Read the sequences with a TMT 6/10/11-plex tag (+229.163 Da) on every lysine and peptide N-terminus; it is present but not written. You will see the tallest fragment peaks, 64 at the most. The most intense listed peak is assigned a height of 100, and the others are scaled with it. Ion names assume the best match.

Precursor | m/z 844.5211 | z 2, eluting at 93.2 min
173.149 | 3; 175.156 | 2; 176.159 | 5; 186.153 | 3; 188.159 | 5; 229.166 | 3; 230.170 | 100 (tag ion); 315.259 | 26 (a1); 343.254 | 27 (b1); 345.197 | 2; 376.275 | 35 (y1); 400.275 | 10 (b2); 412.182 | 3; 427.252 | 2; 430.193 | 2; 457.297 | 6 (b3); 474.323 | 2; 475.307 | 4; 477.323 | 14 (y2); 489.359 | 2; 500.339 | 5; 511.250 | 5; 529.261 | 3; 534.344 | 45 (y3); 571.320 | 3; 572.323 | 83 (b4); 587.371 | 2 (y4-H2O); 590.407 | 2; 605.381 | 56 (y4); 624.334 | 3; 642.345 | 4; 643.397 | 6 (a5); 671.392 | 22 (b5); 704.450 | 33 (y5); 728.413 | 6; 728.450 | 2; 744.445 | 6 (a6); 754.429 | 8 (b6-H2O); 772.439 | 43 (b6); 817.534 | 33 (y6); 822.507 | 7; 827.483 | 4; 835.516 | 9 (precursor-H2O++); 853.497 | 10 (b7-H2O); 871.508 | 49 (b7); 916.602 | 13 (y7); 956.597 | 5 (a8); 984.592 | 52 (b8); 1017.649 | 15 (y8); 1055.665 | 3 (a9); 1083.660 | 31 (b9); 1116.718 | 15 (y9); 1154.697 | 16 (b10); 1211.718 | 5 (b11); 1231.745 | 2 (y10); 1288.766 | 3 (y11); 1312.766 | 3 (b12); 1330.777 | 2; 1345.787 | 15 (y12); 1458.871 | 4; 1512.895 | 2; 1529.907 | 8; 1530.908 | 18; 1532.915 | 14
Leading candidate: IGGDVTVLVAGTK, 99%
Modifications: only the fixed ones
Molecular formula: C70[13C]8H136N16[15N]2O22
Share of listed intensity explained: 86%
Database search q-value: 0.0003
From protein: LD07532p (wal, Q7KLW5)
Position in protein: 56-68
Species: Drosophila melanogaster
Order not shown by the fragments: none

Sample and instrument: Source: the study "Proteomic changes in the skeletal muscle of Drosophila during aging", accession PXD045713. Sample: Drosophila melanogaster. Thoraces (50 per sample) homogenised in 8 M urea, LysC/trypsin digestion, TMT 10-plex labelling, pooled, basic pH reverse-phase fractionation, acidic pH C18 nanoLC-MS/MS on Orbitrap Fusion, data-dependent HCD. Proteolysis: trypsin. Fragmentation was carried out by HCD, with Orbitrap Fusion as the instrument.